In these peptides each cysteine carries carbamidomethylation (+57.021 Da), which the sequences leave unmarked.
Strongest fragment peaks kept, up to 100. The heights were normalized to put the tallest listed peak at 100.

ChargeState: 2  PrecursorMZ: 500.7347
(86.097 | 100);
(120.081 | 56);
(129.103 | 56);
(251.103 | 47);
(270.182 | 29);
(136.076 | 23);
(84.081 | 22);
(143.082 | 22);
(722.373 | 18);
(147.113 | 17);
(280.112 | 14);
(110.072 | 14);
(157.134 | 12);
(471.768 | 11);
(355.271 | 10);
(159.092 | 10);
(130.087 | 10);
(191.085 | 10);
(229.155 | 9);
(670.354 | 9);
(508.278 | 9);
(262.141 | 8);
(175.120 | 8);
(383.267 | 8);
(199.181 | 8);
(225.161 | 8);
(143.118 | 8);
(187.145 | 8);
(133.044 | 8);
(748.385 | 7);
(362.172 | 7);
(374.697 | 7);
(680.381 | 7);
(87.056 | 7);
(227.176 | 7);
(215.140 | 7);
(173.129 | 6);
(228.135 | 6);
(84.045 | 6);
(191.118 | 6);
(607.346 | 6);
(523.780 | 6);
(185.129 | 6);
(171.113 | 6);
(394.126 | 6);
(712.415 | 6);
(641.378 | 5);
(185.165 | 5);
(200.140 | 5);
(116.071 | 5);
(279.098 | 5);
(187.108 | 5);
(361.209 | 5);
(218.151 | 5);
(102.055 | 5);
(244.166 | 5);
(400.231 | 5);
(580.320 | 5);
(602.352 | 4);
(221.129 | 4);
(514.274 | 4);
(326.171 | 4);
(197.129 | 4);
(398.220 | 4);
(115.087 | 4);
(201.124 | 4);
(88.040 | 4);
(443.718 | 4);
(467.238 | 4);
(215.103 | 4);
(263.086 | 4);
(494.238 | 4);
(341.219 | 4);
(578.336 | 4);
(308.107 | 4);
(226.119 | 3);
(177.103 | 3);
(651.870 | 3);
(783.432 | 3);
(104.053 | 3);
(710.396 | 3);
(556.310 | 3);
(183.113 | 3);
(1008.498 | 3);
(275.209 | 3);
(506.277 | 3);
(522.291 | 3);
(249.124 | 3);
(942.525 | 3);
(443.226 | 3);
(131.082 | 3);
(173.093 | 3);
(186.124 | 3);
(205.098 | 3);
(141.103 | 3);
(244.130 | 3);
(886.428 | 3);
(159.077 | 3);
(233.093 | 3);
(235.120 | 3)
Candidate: DYDVFVDK
Est. probability: 99%
Modified residues: none
Explained intensity: 35%
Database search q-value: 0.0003
Measured neutral mass: 999.455 Da
Stretches of unproven order: none
Peak annotations: K-NH3 immonium = 84.08; a1 = 88.04; F immonium = 120.08; y1-H2O = 129.10; y1-NH3 = 130.09; Y immonium = 136.08; y1 = 147.11; y2-H2O = 244.13; a2 = 251.10; y2 = 262.14; b2 = 279.10; y3 = 361.21; int. DVF = 362.17; b3 = 394.13; y7++ = 443.23; y4 = 508.28; y5 = 607.35; y6 = 722.37
Another precursor seems to contribute: GGILLLANPHNPAGR (3+), giving y1 = 175.12; b3 = 228.14; b4 = 341.22; y4 = 400.23; y5 = 514.27; y7 = 748.39

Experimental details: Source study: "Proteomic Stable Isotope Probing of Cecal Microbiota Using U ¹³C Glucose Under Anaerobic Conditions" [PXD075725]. Conditions of this sample: organism: mouse cecal microbiota; treatment: 100% U-13C glucose labelling; medium: deoxygenated M9 medium with 0.3 g/L sodium thioglycolate; setting: anaerobic incubation. Digestion protease: trypsin. Fragmentation by HCD; spectra measured on Orbitrap Fusion Lumos.